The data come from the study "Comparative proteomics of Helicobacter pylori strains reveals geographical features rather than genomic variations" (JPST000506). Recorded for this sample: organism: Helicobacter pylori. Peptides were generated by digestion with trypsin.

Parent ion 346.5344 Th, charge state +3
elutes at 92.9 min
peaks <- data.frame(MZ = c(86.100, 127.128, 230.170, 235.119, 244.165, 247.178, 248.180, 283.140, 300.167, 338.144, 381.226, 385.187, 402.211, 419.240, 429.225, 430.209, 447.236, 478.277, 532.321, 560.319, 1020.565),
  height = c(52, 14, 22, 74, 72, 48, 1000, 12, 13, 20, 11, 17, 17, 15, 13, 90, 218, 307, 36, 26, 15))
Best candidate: KGNFIPHPK
Estimated confidence: 0.99
Mods: none | Elemental formula: C49H76N14O11 | Precursor error: -0.4 ppm | Matched intensity: 39% | Order taken from the database: K1-N3, P8-K9
Identified fragments:
y2 244.165
b3-NH3 283.140
b3 300.167
y3 381.226
a4 419.240
b4-H2O 429.225
b4-NH3 430.209
b4 447.236
y4 478.277
a5 532.321
b5 560.319